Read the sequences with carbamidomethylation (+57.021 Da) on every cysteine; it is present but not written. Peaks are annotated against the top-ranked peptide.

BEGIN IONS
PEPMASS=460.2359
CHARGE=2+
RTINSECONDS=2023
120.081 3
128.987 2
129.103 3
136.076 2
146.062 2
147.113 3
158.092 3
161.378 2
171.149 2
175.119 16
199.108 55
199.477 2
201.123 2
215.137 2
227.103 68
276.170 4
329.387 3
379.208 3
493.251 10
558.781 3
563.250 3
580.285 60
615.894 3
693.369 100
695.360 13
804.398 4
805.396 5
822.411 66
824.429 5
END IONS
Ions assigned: y1 +R (175.119); y3 +GF (379.208); y4 +N (493.251); y5 +S (580.285); y6 +I (693.369); y7 +E (822.411); b2 +PE (227.103); y1-NH3 (158.092); y7-H2O (804.398); a2 (199.108); IS internal (201.123); Imm-F (120.081)
First choice: PEISNGFR
Confidence in the match: 0.99
Calculated monoisotopic mass: 918.4559 Da | Mass error: +1.4 ppm | Explained intensity: 87% | Cleavages seen: 6 of 7 | Protein: Sestrin-3 (SESN3, P58005) | Residues: 218-225

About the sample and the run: The biological material was derived from Homo sapiens. The experiment used HCD for fragmentation.